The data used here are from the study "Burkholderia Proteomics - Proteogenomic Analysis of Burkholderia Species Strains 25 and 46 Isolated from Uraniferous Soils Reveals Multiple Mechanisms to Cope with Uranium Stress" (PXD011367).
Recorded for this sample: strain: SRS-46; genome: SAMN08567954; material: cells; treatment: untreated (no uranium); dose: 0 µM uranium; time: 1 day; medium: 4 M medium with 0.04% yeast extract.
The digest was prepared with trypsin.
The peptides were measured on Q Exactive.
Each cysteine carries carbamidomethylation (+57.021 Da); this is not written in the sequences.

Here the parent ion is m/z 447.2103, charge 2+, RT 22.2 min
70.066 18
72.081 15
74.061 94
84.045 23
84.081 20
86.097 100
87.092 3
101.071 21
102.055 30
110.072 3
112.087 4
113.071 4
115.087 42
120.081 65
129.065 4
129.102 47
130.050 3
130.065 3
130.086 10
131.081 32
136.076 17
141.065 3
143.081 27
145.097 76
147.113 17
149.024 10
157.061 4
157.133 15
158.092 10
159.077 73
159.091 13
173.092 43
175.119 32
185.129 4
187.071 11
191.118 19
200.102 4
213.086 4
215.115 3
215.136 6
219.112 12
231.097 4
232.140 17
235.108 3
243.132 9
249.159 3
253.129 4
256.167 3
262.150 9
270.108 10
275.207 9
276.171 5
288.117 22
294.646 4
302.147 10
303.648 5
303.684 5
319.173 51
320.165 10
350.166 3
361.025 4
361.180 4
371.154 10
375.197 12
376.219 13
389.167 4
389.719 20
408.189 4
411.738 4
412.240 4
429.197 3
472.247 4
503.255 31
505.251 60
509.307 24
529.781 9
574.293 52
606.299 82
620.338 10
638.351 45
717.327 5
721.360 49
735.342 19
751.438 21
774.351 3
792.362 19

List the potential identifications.
TGETWSGR - very high, 99%

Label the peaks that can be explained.
a(1) (74.061), imm E-H2O (84.045), imm E (102.055), imm R-NH3 (112.087), a(2) (131.081), b(2)-H2O (141.065), y(1)-NH3 (158.092), b(2) (159.077), imm W (159.091), y(1) (175.119), y(2)-NH3 (215.115), y(2) (232.140), y(4) 2+ (253.129), b(3)-H2O (270.108), b(3) (288.117), y(5)-H2O 2+ (294.646), y(3)-NH3 (302.147), y(3) (319.173), b(4)-H2O (371.154), b(4) (389.167), y(4) (505.251), y(5) (606.299), y(6)-H2O (717.327), y(6) (735.342), y(7)-H2O (774.351), y(7) (792.362)
Probable co-eluting peptide: AAIESFKK, 2+, precursor 447.26. Ions: b(2) (143.081), y(1) (147.113), b(3) (256.167), y(2) (275.207), y(4) (509.307), y(5) (638.351), y(6) (751.438)